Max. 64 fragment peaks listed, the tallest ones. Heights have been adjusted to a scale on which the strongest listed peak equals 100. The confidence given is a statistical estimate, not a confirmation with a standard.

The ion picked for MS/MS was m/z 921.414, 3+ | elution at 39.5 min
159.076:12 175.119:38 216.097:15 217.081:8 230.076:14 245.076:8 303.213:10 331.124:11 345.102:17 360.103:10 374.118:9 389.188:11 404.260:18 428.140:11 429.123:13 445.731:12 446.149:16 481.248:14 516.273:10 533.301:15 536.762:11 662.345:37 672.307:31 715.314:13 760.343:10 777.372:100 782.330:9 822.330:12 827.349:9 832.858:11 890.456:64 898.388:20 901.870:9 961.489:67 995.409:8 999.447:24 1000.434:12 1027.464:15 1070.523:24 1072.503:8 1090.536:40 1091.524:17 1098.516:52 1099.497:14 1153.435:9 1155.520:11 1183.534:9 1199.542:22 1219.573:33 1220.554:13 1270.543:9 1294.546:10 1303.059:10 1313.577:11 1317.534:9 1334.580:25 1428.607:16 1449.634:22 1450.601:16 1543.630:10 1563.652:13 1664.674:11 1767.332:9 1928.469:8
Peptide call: ASN(+0.98)GNARPETVTNDDEEALDEETKR
Certainty: confident
Formula: C109H176N34O50 | Theoretical neutral mass: 2761.2275 Da | Intensity explained: 74% | Bonds covered: 18 of 24 | Source protein: RNA-binding protein 25 (RBM25, P49756) | Measured neutral mass: 2761.220 Da | Order not fixed by the main ion series: A1-S2, N3-G4, N5-R7, P8-E9
Ions assigned: 777.372: y6, 961.489: y8, 890.456: y7, 1098.516: b11, 1090.536: y9, 175.119: y1, 662.345: y5, 1219.573: y10, 672.307: b7, 999.447: b10, 1070.523: a11, 1199.542: b12, 1449.634: y12, 898.388: b9, 404.260: y3, 345.102: int(NDD), 446.149: int(TNDD), 216.097: int(TN), 533.301: y4, 230.076: int(ND), 481.248: y8^2+, 1563.652: y13, 159.076: b2, 445.731: y7^2+, 389.188: y6^2+, 331.124: b4, 536.762: y9-H2O^2+, 428.140: b5-NH3, 832.858: y14^2+, 516.273: y4-NH3, 1294.546: b24^2+, 360.103: int(DDE), 303.213: y2, 760.343: y6-NH3, 782.330: y13^2+, 374.118: int(DEE), 217.081: int(DE-CO), 245.076: int(DE)

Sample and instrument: Source species: Homo sapiens. Peptides were produced with trypsin as the protease. MS2 fragmentation method: HCD.